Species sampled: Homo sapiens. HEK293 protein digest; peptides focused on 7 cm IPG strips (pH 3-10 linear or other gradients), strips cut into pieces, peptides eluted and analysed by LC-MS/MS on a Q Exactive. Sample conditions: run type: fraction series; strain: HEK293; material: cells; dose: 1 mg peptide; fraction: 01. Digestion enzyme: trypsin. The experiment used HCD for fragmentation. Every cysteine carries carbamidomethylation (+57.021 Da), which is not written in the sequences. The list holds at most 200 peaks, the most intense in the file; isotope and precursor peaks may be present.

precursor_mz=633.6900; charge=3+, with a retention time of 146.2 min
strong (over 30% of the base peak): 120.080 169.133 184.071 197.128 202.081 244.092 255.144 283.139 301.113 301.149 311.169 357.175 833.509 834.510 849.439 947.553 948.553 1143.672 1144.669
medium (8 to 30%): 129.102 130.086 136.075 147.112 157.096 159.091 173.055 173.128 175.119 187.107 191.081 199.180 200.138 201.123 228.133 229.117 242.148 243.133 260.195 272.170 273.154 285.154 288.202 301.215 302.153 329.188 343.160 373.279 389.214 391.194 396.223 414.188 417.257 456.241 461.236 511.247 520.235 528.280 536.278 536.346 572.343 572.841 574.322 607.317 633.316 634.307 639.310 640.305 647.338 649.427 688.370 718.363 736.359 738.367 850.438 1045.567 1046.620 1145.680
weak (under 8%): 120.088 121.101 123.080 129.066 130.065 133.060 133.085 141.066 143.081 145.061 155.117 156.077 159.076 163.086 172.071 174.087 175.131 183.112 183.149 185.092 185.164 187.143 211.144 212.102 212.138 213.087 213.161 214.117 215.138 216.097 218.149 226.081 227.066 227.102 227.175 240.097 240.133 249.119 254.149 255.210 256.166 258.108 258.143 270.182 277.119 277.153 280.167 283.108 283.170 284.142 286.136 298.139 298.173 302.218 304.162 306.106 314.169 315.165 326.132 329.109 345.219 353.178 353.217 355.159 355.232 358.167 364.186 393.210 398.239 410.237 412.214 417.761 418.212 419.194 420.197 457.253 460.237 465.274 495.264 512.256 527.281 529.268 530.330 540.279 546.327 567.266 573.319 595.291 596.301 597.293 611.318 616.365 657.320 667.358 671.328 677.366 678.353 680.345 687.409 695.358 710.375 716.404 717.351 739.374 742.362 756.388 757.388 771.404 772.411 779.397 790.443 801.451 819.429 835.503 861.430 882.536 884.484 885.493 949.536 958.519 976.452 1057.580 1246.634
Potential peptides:
* [+43.0058]-GTVLDQVPVNPSLYLIK, 99%
PTMs: carbamylation on the N-terminus | Calculated mass: 1898.0513 Da | Intensity explained: 46% | Neutral mass: 1898.048 Da
Fragment ions:
ion	m/z
y1	147.112
y2	260.195
y3	373.279
y3++	187.143
y4	536.346
y5	649.427
y7	833.509
y7++	417.257
y8	947.553
y9	1046.620
y10	1143.672
y10++	572.343
b2	202.081
b3	301.149
b6	657.320
b7	756.388
y1-H2O	129.102
y1-NH3	130.086
y8-H2O++	465.274
b2-H2O	184.071
b3-H2O	283.139
b4-H2O	396.223
b5-H2O	511.247
b6-H2O	639.310
b7-H2O	738.367
a2	174.087
a3	273.154
internal PSL-H2O	280.167
internal PSL	298.173
internal PVN	311.169
internal DQV	343.160
internal LDQ	357.175
internal SLY	364.186
internal VPVN	410.237
internal NPSL	412.214
internal VLDQ	456.241
internal PSLY	461.236
internal PSLYL	574.322
internal PSLYLI	687.409
immonium Y	136.075
b3-H2O 13C	284.142
b3 13C	302.153
y7++ 13C	417.761
y10++ 13C	572.841
b7-H2O 13C	739.374
y7 13C	834.510
y8 13C	948.553
y10 13C	1144.669
y10 13C2	1145.680